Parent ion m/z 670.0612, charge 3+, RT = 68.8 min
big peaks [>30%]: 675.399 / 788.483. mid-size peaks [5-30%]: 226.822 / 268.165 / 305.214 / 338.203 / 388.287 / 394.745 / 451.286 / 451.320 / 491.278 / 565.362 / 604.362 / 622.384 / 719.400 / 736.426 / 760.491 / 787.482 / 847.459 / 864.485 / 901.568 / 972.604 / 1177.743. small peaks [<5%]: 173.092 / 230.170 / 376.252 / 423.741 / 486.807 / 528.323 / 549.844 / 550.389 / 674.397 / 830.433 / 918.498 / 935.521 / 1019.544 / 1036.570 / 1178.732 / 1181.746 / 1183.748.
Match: (tmtpro)-ADIAIIATAQNGNK(tmtpro) (secure)
PTMs: a TMTpro tag on the N-terminus and a TMTpro tag on K14
Formula: C75[13C]14H152N20[15N]4O27
Error: +0.4 ppm
Backbone bonds with an ion: 13 of 13
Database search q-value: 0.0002
Order taken from the database: none
Ions assigned:
ion	m/z
b5	788.483
b4	675.399
y3	622.384
y4	736.426
y1	451.320
b3	604.362
b6	901.568
y5-NH3	847.459
b2	491.278
y5	864.485
whole tag	305.214
y2	565.362
y4-NH3	719.400
b7	972.604
a5	760.491
y6	935.521
y7	1036.570
int AT	173.092
y6-NH3	918.498
y7-NH3	1019.544
b1	376.252

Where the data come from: The proteins had been digested by trypsin. MS used: Orbitrap Fusion Lumos.